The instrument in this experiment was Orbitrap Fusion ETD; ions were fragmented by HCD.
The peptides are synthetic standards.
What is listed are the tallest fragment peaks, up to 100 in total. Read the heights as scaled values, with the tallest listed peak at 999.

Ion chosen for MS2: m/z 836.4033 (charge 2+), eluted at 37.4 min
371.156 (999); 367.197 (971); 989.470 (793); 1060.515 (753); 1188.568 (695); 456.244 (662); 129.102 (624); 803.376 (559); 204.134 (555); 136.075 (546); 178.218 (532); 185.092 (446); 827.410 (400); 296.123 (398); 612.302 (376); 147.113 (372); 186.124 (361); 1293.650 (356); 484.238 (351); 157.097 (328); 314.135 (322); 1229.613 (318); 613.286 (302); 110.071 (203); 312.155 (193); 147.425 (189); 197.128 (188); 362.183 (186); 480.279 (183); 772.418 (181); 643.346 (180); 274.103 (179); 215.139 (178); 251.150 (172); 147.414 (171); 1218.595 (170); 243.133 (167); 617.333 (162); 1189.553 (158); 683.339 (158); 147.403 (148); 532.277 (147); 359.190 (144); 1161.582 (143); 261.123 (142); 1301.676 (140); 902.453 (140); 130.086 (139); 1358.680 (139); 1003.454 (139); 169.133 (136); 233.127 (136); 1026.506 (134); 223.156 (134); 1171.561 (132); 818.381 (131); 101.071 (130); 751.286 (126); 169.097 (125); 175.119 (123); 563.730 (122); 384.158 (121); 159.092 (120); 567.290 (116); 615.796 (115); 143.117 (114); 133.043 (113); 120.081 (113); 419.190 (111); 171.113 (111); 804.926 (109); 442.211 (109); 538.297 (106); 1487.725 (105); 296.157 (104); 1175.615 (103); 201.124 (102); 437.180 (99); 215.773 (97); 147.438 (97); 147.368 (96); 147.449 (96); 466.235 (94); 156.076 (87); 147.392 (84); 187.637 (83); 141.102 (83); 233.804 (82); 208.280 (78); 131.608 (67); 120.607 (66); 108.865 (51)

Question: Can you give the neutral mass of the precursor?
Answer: That works out to 1670.792 Da: (m/z − 1.00728) × 2.

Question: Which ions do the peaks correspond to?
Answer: 147.113 [y1] | 204.134 [y2] | 367.197 [y3] | 480.279 [y4] | 643.346 [y5] | 803.376 [y6] | 902.453 [y7] | 989.470 [y8] | 1060.515 [y9] | 1188.568 [y10] | 1301.676 [y11] | 1358.680 [y12] | 1487.725 [y13] | 185.092 [b2] | 314.135 [b3] | 371.156 [b4] | 484.238 [b5] | 612.302 [b6] | 683.339 [b7] | 129.102 [y1-H2O] | 130.086 [y1-NH3] | 186.124 [y2-H2O] | 1171.561 [y10-NH3] | 296.123 [b3-H2O] | 466.235 [b5-H2O] | 157.097 [a2] | 456.244 [a5] | 827.410 [precursor-H2O++] | 143.117 [internal GI-CO] | 171.113 [internal GI] | 274.103 [internal SEG] | 437.180 [internal C[+57.0215]YL] | 101.071 [immonium Q] | 133.043 [immonium C(cam)] | 136.075 [immonium Y] | 1189.553 [y10 iso1]

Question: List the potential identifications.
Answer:
#1 PSEGIQASVC[+57.0215]YLYGK [99%]

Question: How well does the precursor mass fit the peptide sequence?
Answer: Calculated m/z 836.4060 implies an error of -3.2 ppm.